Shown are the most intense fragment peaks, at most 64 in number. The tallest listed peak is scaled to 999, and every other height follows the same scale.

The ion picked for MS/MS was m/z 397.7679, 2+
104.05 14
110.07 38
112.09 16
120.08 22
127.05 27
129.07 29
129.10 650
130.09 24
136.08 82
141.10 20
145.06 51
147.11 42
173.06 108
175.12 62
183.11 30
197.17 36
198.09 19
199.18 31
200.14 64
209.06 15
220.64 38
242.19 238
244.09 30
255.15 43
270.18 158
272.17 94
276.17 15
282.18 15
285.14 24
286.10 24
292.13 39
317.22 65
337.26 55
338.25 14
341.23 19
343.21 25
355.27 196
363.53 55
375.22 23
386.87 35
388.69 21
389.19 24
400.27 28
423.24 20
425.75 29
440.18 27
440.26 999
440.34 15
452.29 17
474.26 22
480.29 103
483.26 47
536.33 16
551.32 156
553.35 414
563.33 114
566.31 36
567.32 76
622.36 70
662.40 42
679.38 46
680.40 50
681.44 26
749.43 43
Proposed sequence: LKIPAPR (prob. 99%)
Modifications: none | Intensity explained: 45% | Cleavages seen: 6 of 6 | From protein: RimK family alpha-L-glutamate ligase (C3Y92_10880, A0A4P6HR09)
Peak labels: 175.12 y1; 272.17 y2; 343.21 y3; 440.26 y4; 220.64 y4++; 553.35 y5; 681.44 y6; 341.23 y6++; 242.19 b2; 355.27 b3; 255.15 y2-NH3; 536.33 y5-NH3; 337.26 b3-H2O; 112.09 Imm-R-NH3
Further peaks fit a co-eluting peptide: NLDTSVYKPR (3+), giving 400.27 y3; 563.33 y4; 662.40 y5; 749.43 y6

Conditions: Enzymatic digestion was performed using trypsin. The measurements used Orbitrap Exploris 480 as the mass spectrometer and HCD for fragmentation.